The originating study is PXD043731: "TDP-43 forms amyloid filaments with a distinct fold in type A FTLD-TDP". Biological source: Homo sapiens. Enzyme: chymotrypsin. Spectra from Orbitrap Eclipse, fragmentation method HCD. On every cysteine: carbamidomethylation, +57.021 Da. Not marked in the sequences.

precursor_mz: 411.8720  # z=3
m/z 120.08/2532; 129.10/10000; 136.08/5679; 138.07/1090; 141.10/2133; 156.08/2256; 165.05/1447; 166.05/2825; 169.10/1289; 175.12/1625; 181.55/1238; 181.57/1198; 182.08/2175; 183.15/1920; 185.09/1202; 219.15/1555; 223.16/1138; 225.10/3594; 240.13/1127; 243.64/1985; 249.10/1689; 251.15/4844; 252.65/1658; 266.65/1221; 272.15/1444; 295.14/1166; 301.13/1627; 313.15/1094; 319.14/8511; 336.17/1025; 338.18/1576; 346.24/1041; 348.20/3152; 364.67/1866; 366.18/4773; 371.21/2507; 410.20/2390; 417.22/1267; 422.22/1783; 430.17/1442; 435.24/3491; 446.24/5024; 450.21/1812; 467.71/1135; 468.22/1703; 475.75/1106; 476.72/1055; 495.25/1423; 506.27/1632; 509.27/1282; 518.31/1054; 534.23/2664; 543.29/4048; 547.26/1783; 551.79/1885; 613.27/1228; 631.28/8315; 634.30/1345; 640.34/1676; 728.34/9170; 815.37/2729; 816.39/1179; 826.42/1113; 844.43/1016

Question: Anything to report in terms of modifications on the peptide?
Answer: No reportable modification.

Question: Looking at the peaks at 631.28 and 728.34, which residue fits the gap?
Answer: The spacing of 97.06 matches proline (P), whose residue mass is 97.05.

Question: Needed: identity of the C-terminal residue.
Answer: Tyrosine, written Y.

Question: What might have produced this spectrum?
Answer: {"APLHSPPSQHY": 0.99}

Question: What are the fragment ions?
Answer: 136.08 -> Y immonium; 141.10 -> a2; 169.10 -> b2; 182.08 -> y1; 295.14 -> internal-PSQ-H2O; 301.13 -> y2-H2O; 313.15 -> internal-PSQ; 319.14 -> y2; 338.18 -> internal-LHS; 348.20 -> internal-PLH; 364.67 -> y6 2+; 410.20 -> internal-PPSQ; 430.17 -> y3-NH3; 435.24 -> internal-PLHS; 450.21 -> internal-PSQH; 467.71 -> y8-H2O 2+; 476.72 -> y8 2+; 506.27 -> b5; 534.23 -> y4; 547.26 -> internal-PPSQH; 613.27 -> y5-H2O; 631.28 -> y5; 728.34 -> y6; 815.37 -> y7

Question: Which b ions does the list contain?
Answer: b2 and b5.

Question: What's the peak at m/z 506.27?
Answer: At m/z 506.27: b5, corresponding to the first 5 residues (APLHS), charge 1+.